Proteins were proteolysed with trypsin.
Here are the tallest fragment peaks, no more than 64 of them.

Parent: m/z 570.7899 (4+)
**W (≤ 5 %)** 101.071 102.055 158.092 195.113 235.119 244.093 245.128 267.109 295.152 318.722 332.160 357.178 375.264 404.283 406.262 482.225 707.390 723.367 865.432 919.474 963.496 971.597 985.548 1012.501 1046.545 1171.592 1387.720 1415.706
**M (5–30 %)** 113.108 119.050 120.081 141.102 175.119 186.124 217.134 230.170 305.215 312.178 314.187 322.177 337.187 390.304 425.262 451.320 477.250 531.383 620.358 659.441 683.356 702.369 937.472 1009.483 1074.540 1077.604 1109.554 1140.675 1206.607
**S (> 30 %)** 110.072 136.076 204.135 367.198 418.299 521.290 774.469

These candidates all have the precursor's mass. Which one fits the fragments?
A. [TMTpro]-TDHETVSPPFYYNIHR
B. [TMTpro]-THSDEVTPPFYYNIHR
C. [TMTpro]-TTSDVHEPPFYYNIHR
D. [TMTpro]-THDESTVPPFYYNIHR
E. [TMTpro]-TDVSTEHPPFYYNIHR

Which one? E, [TMTpro]-TDVSTEHPPFYYNIHR.

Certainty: confident
Assignments: 102.06 [immonium E], 110.07 [immonium H], 120.08 [immonium F], 136.08 [immonium Y], 158.09 [y(1)-NH3], 175.12 [y(1)], 195.11 [int. PP], 217.13 [int. PF-CO], 235.12 [int. HP], 245.13 [int. PF], 267.11 [int. EH], 295.15 [y(2)-NH3], 305.22 [whole tag], 312.18 [y(2)], 406.26 [b(1)], 425.26 [y(3)], 521.29 [b(2)], 620.36 [b(3)], 702.37 [y(5)], 707.39 [b(4)], 865.43 [y(6)], 919.47 [b(6)-H2O], 937.47 [b(6)], 1012.50 [y(7)], 1046.55 [a(7)], 1074.54 [b(7)], 1109.55 [y(8)], 1171.59 [b(8)], 1206.61 [y(9)], 1387.72 [a(10)], 1415.71 [b(10)]